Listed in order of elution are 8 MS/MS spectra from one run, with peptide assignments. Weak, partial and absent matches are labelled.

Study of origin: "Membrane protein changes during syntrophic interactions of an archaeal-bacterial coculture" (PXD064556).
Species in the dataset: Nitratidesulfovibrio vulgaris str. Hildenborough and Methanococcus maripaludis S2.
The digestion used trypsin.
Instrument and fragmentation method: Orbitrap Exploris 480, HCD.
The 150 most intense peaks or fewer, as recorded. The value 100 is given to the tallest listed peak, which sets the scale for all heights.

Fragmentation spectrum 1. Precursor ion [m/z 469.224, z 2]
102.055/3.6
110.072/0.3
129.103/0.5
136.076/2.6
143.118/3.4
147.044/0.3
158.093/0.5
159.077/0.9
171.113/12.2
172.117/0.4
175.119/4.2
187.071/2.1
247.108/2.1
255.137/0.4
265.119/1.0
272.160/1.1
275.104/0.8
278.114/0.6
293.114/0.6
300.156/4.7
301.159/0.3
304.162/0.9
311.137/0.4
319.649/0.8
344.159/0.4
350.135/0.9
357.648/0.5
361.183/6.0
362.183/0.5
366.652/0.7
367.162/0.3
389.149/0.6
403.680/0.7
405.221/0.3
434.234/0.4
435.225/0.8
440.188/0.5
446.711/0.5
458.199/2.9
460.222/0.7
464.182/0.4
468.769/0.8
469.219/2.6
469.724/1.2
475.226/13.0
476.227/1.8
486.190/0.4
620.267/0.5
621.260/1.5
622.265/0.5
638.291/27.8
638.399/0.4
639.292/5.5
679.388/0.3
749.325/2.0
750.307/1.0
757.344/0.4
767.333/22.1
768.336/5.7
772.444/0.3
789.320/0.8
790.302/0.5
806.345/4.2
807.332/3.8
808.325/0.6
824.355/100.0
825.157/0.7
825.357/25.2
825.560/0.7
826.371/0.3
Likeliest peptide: IGEYNGER
Confidence in the match: 0.99
Peak identities: 824.355 y7, 638.291 y5, 825.357 y7 13C, 767.333 y6, 475.226 y4, 171.113 b2, 361.183 y3, 768.336 y6 13C, 639.292 y5 13C, 300.156 b3, 175.119 y1, 806.345 y7-H2O, 807.332 y7-NH3, 102.055 E immonium, 143.118 a2, 458.199 y4-NH3, 136.076 Y immonium, 469.219 precursor(2+), 187.071 internal GE, 749.325 y6-H2O, 476.227 y4 13C, 621.260 y5-NH3, 469.724 precursor(2+) 13C, 272.160 a3, 750.307 y6-NH3, 265.119 internal EY-CO, 159.077 internal GE-CO, 304.162 y2, 350.135 internal GEY, 319.649 y5(2+), 275.104 internal EY-H2O, 460.222 precursor-H2O(2+), 403.680 y7-H2O(2+), 278.114 internal YN, 293.114 internal EY, 362.183 y3 13C, 158.093 y1-NH3, 622.265 y5-NH3 13C, 344.159 y3-NH3, 172.117 b2 13C, 464.182 internal GEYN, 311.137 y5-NH3(2+), 301.159 b3 13C

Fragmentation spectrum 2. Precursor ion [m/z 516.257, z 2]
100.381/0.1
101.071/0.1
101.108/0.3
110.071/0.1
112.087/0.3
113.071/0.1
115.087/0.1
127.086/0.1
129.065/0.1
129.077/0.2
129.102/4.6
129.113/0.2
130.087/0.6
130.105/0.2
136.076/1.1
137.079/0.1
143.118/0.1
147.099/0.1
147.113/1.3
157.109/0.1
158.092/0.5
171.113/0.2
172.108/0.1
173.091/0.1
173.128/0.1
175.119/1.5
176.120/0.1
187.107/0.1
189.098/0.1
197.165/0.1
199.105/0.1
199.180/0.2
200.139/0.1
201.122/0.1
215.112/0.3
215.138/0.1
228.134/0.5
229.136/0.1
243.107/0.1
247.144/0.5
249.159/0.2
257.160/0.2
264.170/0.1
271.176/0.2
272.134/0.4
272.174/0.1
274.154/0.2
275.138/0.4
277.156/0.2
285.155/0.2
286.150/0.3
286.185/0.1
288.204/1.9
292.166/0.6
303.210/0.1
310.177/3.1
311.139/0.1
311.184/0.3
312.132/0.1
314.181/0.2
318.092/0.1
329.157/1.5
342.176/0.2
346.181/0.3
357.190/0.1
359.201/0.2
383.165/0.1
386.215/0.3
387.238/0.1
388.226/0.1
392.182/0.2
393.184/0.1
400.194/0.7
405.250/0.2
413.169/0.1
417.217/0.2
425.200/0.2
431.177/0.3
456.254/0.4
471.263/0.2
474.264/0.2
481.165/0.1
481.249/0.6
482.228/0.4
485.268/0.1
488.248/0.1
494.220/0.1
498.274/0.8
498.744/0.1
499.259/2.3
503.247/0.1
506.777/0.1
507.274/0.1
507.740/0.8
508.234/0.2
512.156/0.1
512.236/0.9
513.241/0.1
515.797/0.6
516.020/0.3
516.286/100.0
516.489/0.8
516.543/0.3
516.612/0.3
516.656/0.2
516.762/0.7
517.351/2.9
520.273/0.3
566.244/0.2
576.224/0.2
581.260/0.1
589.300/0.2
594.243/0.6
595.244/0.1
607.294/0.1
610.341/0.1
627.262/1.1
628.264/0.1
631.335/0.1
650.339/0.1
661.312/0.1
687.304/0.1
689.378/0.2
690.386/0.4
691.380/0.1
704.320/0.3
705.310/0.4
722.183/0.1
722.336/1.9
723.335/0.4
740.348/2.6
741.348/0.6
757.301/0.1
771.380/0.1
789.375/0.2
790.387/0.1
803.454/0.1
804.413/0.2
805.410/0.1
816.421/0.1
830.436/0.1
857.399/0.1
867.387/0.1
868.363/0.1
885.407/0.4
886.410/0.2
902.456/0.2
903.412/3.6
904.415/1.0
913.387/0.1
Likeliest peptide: KYLDSDYK
Confidence in the match: 0.99
Peak identities: 129.102 y1-H2O, 903.412 y7, 310.177 y2, 740.348 y6, 722.336 b6, 147.113 y1, 136.076 Y immonium, 627.262 y5, 904.415 y7 13C, 512.236 y4, 507.740 precursor-NH3(2+), 741.348 y6 13C, 130.087 y1-NH3, 292.166 b2, 705.310 b6-NH3, 275.138 b2-NH3, 723.335 b6 13C, 885.407 b7, 431.177 internal LDSD, 101.108 a1, 520.273 b4, 704.320 b6-H2O, 405.250 b3, 249.159 internal YL-CO, 274.154 b2-H2O, 589.300 b5-H2O, 130.105 y1-H2O 13C, 277.156 internal YL, 886.410 b7 13C, 392.182 internal YLD, 425.200 y3, 318.092 internal DSD, 387.238 b3-H2O, 513.241 y4 13C, 494.220 y4-H2O, 867.387 b7-H2O, 628.264 y5 13C, 503.247 b4-NH3, 388.226 b3-NH3, 393.184 internal YLD 13C, 264.170 a2, 137.079 Y immonium 13C

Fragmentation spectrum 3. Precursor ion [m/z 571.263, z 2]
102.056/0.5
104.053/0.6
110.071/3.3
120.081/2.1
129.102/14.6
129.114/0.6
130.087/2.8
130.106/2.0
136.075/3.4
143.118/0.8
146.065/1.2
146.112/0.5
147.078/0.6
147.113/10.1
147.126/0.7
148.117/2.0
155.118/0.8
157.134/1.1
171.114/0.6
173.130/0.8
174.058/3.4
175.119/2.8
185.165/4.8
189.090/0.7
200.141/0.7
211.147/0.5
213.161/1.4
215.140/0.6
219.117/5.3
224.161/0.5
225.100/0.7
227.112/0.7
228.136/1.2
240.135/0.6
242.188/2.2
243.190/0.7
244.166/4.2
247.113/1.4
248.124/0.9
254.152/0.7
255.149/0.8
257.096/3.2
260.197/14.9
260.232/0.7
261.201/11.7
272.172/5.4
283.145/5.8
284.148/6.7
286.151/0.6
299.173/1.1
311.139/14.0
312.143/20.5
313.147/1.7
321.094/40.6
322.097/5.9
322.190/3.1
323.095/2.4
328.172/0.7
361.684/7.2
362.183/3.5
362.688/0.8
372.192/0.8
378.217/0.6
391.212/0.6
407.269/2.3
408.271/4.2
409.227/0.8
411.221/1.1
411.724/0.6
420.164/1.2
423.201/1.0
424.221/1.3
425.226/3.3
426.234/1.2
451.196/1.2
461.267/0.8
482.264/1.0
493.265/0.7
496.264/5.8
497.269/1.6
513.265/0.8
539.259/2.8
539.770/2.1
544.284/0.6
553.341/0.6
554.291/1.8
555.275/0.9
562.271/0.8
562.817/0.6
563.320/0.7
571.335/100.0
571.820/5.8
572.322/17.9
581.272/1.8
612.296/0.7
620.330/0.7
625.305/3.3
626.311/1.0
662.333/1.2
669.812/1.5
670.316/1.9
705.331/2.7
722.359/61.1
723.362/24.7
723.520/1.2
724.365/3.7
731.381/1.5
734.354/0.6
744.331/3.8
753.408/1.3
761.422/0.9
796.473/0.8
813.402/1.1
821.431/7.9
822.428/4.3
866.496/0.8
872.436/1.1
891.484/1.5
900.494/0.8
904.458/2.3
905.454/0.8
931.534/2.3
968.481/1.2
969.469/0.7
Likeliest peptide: (+42.01)-MM(+15.99)VPESHPR
Confidence in the match: 0.95
Peak identities: 722.359 y6, 321.094 b2, 723.362 y6 13C, 821.431 y7, 361.684 y6(2+), 322.097 b2 13C, 496.264 y4, 272.172 y2, 219.117 internal M(+15.99)V-CO, 822.428 y7 13C, 724.365 y6 13C2, 362.183 y6(2+) 13C, 174.058 b1, 110.071 H immonium, 625.305 y5, 257.096 b2-CH4SO, 175.119 y1, 539.259 precursor-CH4SO(2+), 705.331 y6-NH3, 497.269 y4 13C, 247.113 internal M(+15.99)V, 420.164 b3, 146.065 a1, 451.196 internal PESH, 411.221 y7(2+), 626.311 y5 13C, 362.688 y6(2+) 13C2, 255.149 y2-NH3, 409.227 y3, 225.100 internal SH, 129.114 R immonium, 411.724 y7(2+) 13C, 104.053 M immonium, 102.056 E immonium

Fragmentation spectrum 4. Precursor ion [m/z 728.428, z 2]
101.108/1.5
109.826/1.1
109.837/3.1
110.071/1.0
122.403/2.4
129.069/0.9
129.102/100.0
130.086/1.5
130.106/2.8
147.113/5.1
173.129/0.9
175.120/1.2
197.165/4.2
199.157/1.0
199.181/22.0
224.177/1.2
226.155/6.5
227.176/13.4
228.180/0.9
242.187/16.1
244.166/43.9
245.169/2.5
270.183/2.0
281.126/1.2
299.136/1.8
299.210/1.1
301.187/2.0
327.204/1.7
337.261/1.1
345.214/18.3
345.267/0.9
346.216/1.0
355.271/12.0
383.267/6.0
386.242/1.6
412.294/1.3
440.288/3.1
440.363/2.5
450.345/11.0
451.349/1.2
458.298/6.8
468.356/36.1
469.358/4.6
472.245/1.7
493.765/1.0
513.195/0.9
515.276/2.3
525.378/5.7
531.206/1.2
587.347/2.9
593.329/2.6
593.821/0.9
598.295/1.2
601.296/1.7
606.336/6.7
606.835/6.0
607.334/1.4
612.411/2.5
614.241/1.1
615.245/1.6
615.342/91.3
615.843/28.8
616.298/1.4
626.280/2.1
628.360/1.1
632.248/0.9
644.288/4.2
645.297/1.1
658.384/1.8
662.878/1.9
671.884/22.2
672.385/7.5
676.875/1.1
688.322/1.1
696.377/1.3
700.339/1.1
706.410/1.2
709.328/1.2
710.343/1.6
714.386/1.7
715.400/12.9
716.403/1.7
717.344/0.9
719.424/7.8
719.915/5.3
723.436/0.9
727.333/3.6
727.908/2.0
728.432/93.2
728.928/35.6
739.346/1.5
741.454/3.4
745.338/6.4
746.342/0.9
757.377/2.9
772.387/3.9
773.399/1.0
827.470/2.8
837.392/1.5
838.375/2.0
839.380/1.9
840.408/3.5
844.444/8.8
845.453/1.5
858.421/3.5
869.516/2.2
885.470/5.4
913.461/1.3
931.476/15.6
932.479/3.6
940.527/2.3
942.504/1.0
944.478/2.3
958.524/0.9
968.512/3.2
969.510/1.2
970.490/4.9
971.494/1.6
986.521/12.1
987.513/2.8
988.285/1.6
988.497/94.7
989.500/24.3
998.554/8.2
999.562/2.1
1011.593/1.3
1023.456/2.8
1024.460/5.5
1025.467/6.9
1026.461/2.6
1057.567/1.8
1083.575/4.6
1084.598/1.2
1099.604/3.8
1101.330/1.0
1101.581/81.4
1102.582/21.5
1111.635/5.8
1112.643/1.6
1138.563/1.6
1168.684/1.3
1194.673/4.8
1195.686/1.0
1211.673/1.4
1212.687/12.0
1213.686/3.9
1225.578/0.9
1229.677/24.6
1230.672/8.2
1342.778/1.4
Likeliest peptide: ILKLGSEGAEITPK
Confidence in the match: 0.99
Peak identities: 129.102 y1-H2O, 988.497 y10, 728.432 precursor(2+), 615.342 y12(2+), 1101.581 y11, 244.166 y2, 468.356 b4, 728.928 precursor(2+) 13C, 615.843 y12(2+) 13C, 1229.677 y12, 989.500 y10 13C, 671.884 y13(2+), 199.181 a2, 1102.582 y11 13C, 345.214 y3, 242.187 internal LK, 931.476 y9, 227.176 b2, 715.400 y7, 355.271 b3, 1212.687 b12, 450.345 b4-H2O, 844.444 y8, 1230.672 y12 13C, 998.554 b10, 719.424 precursor-H2O(2+), 672.385 y13(2+) 13C, 458.298 y4, 606.336 y12-H2O(2+), 226.155 y2-H2O, 606.835 y12-H2O(2+) 13C, 1111.635 b11, 525.378 b5, 719.915 precursor-NH3(2+), 147.113 y1, 970.490 y10-H2O, 1194.673 b12-H2O, 1083.575 y11-H2O, 469.358 b4 13C, 1213.686 b12 13C, 932.479 y9 13C, 741.454 b7, 440.288 y4-H2O, 587.347 y5, 130.106 y1-H2O 13C, 612.411 b6, 245.169 y2 13C, 440.363 a4, 869.516 b9, 999.562 b10 13C, 662.878 y13-H2O(2+), 658.384 y6, 716.403 y7 13C, 327.204 y3-H2O, 1112.643 b11 13C, 971.494 y10-H2O 13C, 386.242 internal KLGS, 101.108 K immonium, 130.086 y1-NH3, 845.453 y8 13C, 607.334 y12-H2O(2+) 13C2, 1211.673 y12-H2O, 412.294 internal LKLG, 913.461 y9-H2O, 451.349 b4-H2O 13C, 337.261 b3-H2O, 299.210 internal KLG, 1195.686 b12-H2O 13C, 346.216 y3 13C, 723.436 b7-H2O, 228.180 b2 13C

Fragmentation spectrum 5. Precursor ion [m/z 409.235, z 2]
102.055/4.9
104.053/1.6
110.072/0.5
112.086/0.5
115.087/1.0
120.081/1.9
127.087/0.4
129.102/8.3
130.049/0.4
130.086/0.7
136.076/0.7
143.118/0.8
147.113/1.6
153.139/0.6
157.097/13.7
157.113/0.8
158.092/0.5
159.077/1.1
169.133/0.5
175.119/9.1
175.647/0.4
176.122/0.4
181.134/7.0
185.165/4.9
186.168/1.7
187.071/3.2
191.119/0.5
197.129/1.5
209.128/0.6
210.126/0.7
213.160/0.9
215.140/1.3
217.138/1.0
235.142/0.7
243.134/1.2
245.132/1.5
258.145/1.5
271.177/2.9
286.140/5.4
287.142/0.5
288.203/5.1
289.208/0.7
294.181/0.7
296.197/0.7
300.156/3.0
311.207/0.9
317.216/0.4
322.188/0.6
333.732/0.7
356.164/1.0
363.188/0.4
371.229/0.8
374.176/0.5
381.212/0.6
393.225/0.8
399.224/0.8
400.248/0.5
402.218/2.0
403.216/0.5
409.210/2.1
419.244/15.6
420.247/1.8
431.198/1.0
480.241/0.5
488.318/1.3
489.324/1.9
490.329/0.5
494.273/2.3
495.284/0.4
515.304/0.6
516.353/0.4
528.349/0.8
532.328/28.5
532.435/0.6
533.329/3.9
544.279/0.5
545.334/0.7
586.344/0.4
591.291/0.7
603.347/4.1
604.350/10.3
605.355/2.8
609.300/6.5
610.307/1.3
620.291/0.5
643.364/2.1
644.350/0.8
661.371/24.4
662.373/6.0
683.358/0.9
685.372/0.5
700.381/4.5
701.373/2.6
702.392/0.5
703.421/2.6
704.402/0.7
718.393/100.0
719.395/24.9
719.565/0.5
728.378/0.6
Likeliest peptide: VGELMLR
Confidence in the match: 0.99
Peak identities: 718.393 y6, 532.328 y4, 719.395 y6 13C, 661.371 y5, 419.244 y3, 157.097 b2, 175.119 y1, 129.102 a2, 662.373 y5 13C, 286.140 b3, 288.203 y2, 102.055 E immonium, 700.381 y6-H2O, 533.329 y4 13C, 187.071 internal GE, 300.156 internal GEL, 271.177 y2-NH3, 701.373 y6-NH3, 643.364 y5-H2O, 402.218 y3-NH3, 420.247 y3 13C, 104.053 M immonium, 245.132 internal LM, 258.145 a3, 215.140 internal EL-CO, 243.134 internal EL, 159.077 internal GE-CO, 431.198 internal GELM, 217.138 internal LM-CO, 356.164 internal ELM-H2O, 644.350 y5-NH3, 371.229 a4, 399.224 b4, 289.208 y2 13C, 515.304 y4-NH3, 381.212 b4-H2O, 158.092 y1-NH3, 287.142 b3 13C, 374.176 internal ELM, 112.086 R-NH3 immonium, 176.122 y1 13C

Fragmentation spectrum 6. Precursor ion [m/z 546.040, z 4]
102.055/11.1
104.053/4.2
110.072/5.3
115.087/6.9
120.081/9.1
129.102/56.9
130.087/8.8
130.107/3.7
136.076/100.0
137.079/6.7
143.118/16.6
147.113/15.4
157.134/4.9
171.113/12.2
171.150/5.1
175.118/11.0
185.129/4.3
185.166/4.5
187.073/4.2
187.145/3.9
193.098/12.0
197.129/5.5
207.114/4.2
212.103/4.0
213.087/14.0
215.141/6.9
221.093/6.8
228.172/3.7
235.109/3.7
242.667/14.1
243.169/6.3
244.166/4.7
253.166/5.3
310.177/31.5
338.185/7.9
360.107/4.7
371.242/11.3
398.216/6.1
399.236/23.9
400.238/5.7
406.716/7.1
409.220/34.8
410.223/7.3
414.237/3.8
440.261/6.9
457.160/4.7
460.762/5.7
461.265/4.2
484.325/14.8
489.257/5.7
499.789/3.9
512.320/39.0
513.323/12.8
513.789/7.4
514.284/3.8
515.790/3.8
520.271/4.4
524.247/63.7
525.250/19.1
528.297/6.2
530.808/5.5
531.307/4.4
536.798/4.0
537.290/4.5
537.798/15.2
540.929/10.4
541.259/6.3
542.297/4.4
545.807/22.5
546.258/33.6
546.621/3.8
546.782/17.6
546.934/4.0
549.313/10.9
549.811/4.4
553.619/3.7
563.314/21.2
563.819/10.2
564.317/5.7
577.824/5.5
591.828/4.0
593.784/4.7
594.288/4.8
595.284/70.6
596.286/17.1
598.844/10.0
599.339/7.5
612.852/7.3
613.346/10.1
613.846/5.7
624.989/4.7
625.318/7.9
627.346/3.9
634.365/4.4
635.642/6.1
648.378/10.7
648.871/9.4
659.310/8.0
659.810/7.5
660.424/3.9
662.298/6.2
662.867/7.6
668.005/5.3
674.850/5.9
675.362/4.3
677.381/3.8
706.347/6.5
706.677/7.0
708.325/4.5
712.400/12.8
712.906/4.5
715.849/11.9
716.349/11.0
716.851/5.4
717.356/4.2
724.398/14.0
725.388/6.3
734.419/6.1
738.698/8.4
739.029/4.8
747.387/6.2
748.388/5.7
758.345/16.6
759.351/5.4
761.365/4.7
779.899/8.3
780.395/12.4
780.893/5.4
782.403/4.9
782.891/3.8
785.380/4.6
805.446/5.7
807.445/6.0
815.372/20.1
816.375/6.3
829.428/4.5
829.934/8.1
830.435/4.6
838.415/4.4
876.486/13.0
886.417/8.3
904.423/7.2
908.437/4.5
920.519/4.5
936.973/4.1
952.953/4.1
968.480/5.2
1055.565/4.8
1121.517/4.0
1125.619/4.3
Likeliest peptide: AVKDAGENKIVVAAGYADAYR
Confidence in the match: 0.99
Peak identities: 136.076 Y immonium, 595.284 y5, 524.247 y4, 409.220 y3, 563.314 b11(2+), 815.372 y7, 525.250 y4 13C, 596.286 y5 13C, 143.118 a2, 758.345 y6, 712.400 b15(2+), 171.113 b2, 102.055 E immonium, 175.118 y1, 648.378 b13(2+), 563.819 b11(2+) 13C, 886.417 y8, 338.185 y2, 513.789 b10(2+), 612.852 b12(2+), 410.223 y3 13C, 137.079 Y immonium 13C, 816.375 y7 13C, 747.387 y14-NH3(2+), 564.317 b11(2+) 13C2, 759.351 y6 13C, 1055.565 y20(2+), 785.380 b8, 712.906 b15(2+) 13C, 542.297 b6, 675.362 b14-NH3(2+), 1125.619 b11, 414.237 b4
Apparently also in the isolation window: LREIPDEDVVKIMGHRQPGEDYK, 5+, precursor 545.68. Ions: 147.113 y1, 310.177 y2, 399.236 b3, 512.320 b4, 708.325 y6, 724.398 b6

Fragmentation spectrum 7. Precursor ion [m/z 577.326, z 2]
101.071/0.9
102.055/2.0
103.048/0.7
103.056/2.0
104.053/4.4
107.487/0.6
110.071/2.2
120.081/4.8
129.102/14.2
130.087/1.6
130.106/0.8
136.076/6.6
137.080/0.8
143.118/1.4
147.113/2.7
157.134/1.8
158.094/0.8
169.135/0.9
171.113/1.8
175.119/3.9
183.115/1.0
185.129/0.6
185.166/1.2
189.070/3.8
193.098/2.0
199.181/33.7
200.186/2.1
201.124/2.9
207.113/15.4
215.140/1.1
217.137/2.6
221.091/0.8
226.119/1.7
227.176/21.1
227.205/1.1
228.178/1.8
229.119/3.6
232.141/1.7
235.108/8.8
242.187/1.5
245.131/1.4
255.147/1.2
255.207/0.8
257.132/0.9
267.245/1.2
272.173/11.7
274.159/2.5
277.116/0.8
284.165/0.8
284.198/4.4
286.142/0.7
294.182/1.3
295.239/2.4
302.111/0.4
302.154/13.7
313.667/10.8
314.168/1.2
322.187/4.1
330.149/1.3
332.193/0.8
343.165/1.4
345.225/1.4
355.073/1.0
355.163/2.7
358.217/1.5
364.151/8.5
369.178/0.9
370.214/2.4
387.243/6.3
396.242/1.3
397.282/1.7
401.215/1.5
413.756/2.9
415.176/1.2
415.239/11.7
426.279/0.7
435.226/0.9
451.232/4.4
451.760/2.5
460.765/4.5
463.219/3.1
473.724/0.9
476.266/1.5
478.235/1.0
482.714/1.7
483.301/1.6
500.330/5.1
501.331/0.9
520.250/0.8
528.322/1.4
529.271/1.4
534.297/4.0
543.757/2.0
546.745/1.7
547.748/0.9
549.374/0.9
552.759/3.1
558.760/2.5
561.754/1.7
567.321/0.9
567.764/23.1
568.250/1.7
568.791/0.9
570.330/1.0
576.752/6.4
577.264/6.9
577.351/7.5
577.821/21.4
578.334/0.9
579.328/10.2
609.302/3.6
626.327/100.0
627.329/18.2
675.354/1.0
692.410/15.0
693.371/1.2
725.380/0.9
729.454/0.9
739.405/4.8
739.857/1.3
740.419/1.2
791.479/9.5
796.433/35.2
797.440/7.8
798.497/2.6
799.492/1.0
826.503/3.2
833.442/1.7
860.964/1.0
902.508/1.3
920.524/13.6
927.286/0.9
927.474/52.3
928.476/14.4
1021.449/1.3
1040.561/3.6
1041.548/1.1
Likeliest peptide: LLMGIPQEPR
Confidence in the match: 0.50
Lower-ranked matches: ILMGLPQEPR, probability 0.50
The I/L forms fit the peaks equally well.
Peak identities, taking the likeliest candidate: 626.327 y5, 927.474 y8, 796.433 y7, 199.181 a2, 227.176 b2, 627.329 y5 13C, 928.476 y8 13C, 302.154 internal LMG, 272.173 y2, 415.239 b4, 313.667 y5(2+), 797.440 y7 13C, 387.243 a4, 500.330 a5, 739.405 y6, 104.053 M immonium, 175.119 y1, 189.070 internal MG, 1040.561 y9, 609.302 y5-NH3, 355.163 internal PQE, 217.137 internal LM-CO, 200.186 a2 13C, 102.055 E immonium, 171.113 internal GI, 228.178 b2 13C, 226.119 internal PQ, 358.217 b3, 401.215 y3, 528.322 b5, 245.131 internal LM, 143.118 internal GI-CO, 529.271 y4, 314.168 y5(2+) 13C, 255.147 y2-NH3, 101.071 Q immonium, 501.331 a5 13C, 158.094 y1-NH3

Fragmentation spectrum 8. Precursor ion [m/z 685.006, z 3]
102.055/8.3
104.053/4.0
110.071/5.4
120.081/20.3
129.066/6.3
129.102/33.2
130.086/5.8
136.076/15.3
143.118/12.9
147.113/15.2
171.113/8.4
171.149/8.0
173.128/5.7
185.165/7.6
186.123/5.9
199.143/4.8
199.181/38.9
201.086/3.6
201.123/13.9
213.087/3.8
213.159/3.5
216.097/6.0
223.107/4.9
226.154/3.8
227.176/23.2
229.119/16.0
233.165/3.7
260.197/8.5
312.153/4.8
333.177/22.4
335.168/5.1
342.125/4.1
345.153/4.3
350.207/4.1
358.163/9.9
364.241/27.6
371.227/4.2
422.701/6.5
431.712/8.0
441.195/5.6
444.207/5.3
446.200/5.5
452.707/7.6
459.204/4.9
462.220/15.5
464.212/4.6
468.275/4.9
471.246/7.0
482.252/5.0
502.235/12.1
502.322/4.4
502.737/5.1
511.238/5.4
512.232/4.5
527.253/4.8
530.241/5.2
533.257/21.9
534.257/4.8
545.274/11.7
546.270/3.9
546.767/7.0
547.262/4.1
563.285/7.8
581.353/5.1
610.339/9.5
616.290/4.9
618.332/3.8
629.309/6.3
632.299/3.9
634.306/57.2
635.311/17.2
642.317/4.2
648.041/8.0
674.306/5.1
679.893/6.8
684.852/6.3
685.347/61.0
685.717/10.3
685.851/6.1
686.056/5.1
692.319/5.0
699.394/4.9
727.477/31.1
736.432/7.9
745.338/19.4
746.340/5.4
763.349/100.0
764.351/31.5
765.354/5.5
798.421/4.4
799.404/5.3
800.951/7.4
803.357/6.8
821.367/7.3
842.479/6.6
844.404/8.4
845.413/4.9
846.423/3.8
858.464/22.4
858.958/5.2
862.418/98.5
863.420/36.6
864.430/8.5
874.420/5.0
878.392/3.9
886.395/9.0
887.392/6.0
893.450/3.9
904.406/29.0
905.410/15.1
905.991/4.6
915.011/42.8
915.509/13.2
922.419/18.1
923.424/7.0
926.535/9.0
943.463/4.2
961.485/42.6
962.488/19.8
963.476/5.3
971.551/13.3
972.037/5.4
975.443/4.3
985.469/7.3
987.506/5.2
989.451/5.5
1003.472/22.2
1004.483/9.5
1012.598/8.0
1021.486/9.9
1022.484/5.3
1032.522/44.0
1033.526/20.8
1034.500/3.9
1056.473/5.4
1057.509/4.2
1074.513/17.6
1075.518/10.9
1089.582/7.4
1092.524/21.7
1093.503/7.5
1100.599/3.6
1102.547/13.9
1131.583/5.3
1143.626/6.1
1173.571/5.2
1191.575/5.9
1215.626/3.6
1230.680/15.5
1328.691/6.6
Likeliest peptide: AGSFTVEETVAVVETAEGEK
Confidence in the match: 0.99
Peak identities: 763.349 y7, 862.418 y8, 634.306 y6, 1032.522 y10, 961.485 y9, 863.420 y8 13C, 129.102 y1-H2O, 764.351 y7 13C, 904.406 b9-H2O, 333.177 y3, 1003.472 b10-H2O, 533.257 y5, 1092.524 b11, 1033.526 y10 13C, 120.081 F immonium, 962.488 y9 13C, 745.338 y7-H2O, 922.419 b9, 1074.513 b11-H2O, 635.311 y6 13C, 229.119 internal VE, 462.220 y4, 147.113 y1, 905.410 b9-H2O 13C, 201.123 internal TV, 143.118 internal VA-CO, 545.274 b6-H2O, 1075.518 b11-H2O 13C, 358.163 internal VEE, 1021.486 b10, 1004.483 b10-H2O 13C, 864.430 y8 13C2, 171.113 internal VA, 844.404 y8-H2O, 102.055 E immonium, 171.149 internal VV-CO, 431.712 y8(2+), 563.285 b6, 821.367 b8, 923.424 b9 13C, 803.357 b8-H2O, 422.701 y8-H2O(2+), 129.066 b2, 216.097 b3, 130.086 y1-NH3, 173.128 internal TV-CO, 765.354 y7 13C2, 446.200 b5-H2O, 746.340 y7-H2O 13C, 1022.484 b10 13C, 444.207 y4-H2O, 1131.583 y11, 1173.571 b12-H2O, 692.319 b7, 616.290 y6-H2O, 845.413 y8-H2O 13C, 534.257 y5 13C, 199.143 internal VV, 464.212 b5, 345.153 b4-H2O, 371.227 internal TVAV, 642.317 y18(3+), 846.423 y8-H2O 13C2, 201.086 internal AE
Apparently also in the isolation window: LLLDELKSMGIDPKLELK, 3+, precursor 685.73. Ions: 227.176 b2, 260.197 y2, 502.322 y4, 727.477 y6, 1012.598 y9, 1100.599 b10, 1230.680 y11